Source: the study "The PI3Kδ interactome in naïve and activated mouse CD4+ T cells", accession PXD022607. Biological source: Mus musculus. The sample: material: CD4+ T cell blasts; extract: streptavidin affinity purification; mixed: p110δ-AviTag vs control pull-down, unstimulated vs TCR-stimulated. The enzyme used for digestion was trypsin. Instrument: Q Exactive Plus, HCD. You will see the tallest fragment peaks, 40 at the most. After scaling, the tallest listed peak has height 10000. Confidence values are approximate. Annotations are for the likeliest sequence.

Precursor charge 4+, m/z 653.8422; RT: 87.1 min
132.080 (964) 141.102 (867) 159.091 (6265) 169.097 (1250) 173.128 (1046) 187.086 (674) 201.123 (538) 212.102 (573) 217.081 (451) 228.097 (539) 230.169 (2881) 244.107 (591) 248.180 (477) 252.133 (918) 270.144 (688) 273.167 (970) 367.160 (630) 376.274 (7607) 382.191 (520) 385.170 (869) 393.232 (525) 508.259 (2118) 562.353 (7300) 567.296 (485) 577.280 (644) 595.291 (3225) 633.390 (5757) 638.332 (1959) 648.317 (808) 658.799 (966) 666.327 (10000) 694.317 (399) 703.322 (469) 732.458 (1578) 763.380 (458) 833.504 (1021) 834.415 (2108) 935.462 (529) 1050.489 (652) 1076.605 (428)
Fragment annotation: y1 +K(tmt) at 376.274, y2 +W at 562.353, y3 +A at 633.390, y4 +V at 732.458, y5 +T at 833.504, y7 +GW at 1076.605, b1 +(tmt)-Y at 393.232, b2 +D at 508.259, b3 +S at 595.291, b4 +A at 666.327, b5 +P at 763.380, b6 +A at 834.415, b7 +T at 935.462, b8 +D at 1050.489, y2-NH3++ at 273.167, b3-H2O at 577.280, b4-H2O at 648.317, a3 at 567.296, a4 at 638.332, int(AP-CO) at 141.102, int(AP) at 169.097, int(TV-CO) at 173.128, int(TV) at 201.123, int(TD) at 217.081, int(GW) at 244.107, int(PAT-H2O) at 252.133, int(PAT) at 270.144, int(PATD) at 385.170, Imm-W at 159.091, cleaved tag at 230.169
Suggested sequence: (tmt)-YDSAPATDGSGTALGWTVAWK(tmt)
Confidence: highly likely
Not ruled out: -
Modified residues: a TMT 6/10/11-plex tag on the N-terminus and a TMT 6/10/11-plex tag on K21
Formula: C113[13C]8H180N26[15N]2O36
Calculated mass: 2611.3324 Da
Mass error: +2.8 ppm
Backbone bonds with an ion: 14 of 20
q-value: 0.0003
Species: Streptomyces avidinii